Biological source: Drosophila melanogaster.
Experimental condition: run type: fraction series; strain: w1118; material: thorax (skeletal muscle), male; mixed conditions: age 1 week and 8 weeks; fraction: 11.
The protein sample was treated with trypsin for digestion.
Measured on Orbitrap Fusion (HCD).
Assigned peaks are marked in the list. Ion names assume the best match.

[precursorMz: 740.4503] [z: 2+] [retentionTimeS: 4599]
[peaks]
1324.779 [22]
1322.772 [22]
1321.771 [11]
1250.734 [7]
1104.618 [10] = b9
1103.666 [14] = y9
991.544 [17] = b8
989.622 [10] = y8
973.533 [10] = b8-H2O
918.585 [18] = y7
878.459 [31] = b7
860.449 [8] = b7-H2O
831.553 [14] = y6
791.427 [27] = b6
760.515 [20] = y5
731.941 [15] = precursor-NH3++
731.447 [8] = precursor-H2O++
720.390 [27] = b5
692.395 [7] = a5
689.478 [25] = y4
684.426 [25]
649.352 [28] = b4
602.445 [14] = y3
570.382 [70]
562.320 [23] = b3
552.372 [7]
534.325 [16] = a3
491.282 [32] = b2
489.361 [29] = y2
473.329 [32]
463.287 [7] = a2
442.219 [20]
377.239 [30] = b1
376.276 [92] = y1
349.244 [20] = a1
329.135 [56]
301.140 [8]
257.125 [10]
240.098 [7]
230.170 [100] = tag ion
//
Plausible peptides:
- (+229.16)-FNASAASLLK(+229.16) (firm, 99%)
Monoisotopic mass: 1478.8863 Da; Intensity explained: 69%; Bonds covered: 9 of 9; Precursor neutral mass: 1478.886 Da; Order not shown by the fragments: none